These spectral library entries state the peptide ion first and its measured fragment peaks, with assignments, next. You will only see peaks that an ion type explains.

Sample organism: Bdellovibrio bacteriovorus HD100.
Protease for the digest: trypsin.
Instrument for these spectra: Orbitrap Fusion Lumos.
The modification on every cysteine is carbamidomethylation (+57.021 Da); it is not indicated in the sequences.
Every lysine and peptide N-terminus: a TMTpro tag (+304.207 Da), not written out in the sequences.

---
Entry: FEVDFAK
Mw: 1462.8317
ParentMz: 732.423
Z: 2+
x: [305.2154,451.3202,452.2840,522.3569,581.3275,669.4253,784.4564,795.4202,942.4997]
rel_int: [0.333,1.000,0.503,0.390,0.527,0.438,0.298,0.548,0.242]
label: ["whole tag","y1","b1","y2","b2","y3","y4","b4","b5"]
Certainty: near certain, 99%

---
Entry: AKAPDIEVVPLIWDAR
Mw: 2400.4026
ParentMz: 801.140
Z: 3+
x: [211.1435,246.1552,305.2138,324.2276,376.2506,404.7795,440.2979,546.3372,547.2605,602.8773,625.3354,660.3468,667.4003,716.9345,766.4677,870.4805,879.5909,969.5482,1068.6182,1197.6600,1310.7430,1311.7452,1522.8221,1523.8239,1593.8586]
rel_int: [0.079,1.000,0.148,0.092,0.219,0.168,0.391,0.944,0.080,0.190,0.111,0.112,0.901,0.710,0.573,0.981,0.078,0.239,0.170,0.148,0.353,0.450,0.328,0.491,0.134]
label: ["int(PL)","y2","whole tag","int(PLI)","b1","b2++","b3++","b5++","y4","b6++","int(PLIWD)","y5","b7++","b8++","b9++","y7","b3","y8","y9","y10","y11","y11 iso1","y13","y13 iso1","y14"]
Certainty: near certain, 99%

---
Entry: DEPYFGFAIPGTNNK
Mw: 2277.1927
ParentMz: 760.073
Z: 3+
x: [120.0804,305.2137,420.2409,451.3192,467.7645,549.2828,565.3629,809.3964,917.5048,934.5259,1013.4863,1160.5505,1231.5933]
rel_int: [0.830,0.274,0.176,1.000,0.621,0.396,0.312,0.633,0.167,0.901,0.884,0.203,0.279]
label: ["immonium F","whole tag","b1","y1","y6++","b2","y2","b4","y6-NH3","y6","b6","b7","b8"]
Certainty: near certain, 99%